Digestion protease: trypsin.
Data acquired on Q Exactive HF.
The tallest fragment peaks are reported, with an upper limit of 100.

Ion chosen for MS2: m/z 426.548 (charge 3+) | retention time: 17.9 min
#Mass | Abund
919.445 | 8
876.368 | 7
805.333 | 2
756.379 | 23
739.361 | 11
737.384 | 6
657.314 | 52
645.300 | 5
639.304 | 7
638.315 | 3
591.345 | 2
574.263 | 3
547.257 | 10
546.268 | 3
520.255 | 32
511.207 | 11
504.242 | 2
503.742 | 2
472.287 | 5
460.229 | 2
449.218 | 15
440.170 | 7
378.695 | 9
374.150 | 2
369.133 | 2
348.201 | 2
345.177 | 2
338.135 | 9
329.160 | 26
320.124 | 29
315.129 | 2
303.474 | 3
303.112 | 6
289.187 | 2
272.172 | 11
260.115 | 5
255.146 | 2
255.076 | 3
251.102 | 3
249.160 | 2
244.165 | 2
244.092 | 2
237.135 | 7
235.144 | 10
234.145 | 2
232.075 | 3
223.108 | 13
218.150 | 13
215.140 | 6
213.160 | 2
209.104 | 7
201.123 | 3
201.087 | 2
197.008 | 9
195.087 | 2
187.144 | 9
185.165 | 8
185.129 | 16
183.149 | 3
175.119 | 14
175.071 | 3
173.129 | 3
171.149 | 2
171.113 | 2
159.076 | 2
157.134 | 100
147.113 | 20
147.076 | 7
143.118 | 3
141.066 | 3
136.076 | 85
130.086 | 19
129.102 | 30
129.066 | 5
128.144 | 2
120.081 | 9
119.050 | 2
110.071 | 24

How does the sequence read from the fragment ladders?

The precursor appears at m/z 426.548 with charge 3+; its neutral mass is 1276.622 Da.

y series, read from the C-terminus, starting from water plus a proton (19.018):
y1 147.113: +128.095 = K
y2 218.150: +71.037 = A
y3 289.187: +71.037 = A
y4 449.218: +160.031 = C(+57.02)
y5 520.255: +71.037 = A
y6 657.314: +137.059 = H
y7 756.379: +99.065 = V
y8 919.445: +163.066 = Y
Last y ion to MH+: 358.18 = a gap of unknown composition

Result: (358.18 Da)YVHAC(cam)AAK, incomplete where a mass is shown.

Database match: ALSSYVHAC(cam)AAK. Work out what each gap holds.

358.18: ALSS, 358.185 by calculation
Whole peptide: calculated 1276.623 Da, measured 1276.622.

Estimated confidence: 99%
Interpreted peaks: [(157.13, "a2"), (136.08, "immonium Y"), (657.31, "y6"), (520.26, "y5"), (129.10, "y1-H2O"), (320.12, "SSY-H2O internal"), (329.16, "y6^2"), (110.07, "immonium H"), (756.38, "y7"), (147.11, "y1"), (130.09, "y1-NH3"), (185.13, "b2"), (449.22, "y4"), (223.11, "SY-CO internal"), (218.15, "y2"), (739.36, "y7-NH3"), (547.26, "y10^2"), (378.70, "y7^2"), (338.14, "SSY internal"), (919.45, "y8"), (440.17, "HAC(cam)A internal"), (147.08, "SS-CO internal"), (209.10, "HA internal"), (237.14, "VH internal"), (303.11, "AC(cam)A internal"), (175.07, "SS internal"), (251.10, "SY internal"), (201.12, "y2-NH3"), (232.08, "AC(cam) internal"), (504.24, "b5-H2O"), (503.74, "y9^2"), (369.13, "HAC(cam) internal"), (460.23, "y8^2"), (374.15, "AC(cam)AA internal"), (244.17, "a3"), (289.19, "y3")]